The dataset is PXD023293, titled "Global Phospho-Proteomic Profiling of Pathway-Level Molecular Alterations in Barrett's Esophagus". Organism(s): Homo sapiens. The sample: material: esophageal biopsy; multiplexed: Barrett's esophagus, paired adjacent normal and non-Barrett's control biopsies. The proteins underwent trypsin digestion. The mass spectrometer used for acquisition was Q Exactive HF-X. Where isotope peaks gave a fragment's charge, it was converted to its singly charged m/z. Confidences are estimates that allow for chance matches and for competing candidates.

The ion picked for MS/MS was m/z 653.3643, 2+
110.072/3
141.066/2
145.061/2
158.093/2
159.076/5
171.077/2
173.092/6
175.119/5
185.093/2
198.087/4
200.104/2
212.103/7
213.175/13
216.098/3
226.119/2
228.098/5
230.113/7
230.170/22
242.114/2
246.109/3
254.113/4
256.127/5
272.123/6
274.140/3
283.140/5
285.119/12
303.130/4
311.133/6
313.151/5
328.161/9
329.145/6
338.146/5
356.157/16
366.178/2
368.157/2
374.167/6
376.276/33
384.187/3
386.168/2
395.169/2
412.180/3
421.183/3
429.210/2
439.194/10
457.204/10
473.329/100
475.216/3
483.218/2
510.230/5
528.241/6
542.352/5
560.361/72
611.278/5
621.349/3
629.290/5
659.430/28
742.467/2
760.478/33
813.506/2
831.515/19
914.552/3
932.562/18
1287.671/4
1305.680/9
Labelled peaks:
376.276: y1
473.329: y2
560.361: y3
659.430: y4
760.478: y5
831.515: y6
932.562: y7
145.061: b2
246.109: b3
303.130: b4
374.167: b5
475.216: b6
542.352: y3-H2O
742.467: y5-H2O
813.506: y6-H2O
914.552: y7-H2O
228.098: b3-H2O
285.119: b4-H2O
356.157: b5-H2O
457.204: b6-H2O
528.241: b7-H2O
629.290: b8-H2O
141.066: GT-H2O internal
159.076: GT internal
173.092: AT internal
185.093: SP internal
198.087: GTG-H2O internal
212.103: TGA-H2O internal
216.098: GTG internal
230.113: TGA internal
274.140: TAT internal
230.170: whole tag
Peptide call: SGTGATATVSPK(tmt)
Confidence in the match: very high, 99%
Matched intensity: 76% | Bonds covered: 10 of 11 | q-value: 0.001 | Organism: Homo sapiens | Measured neutral mass: 1304.714 Da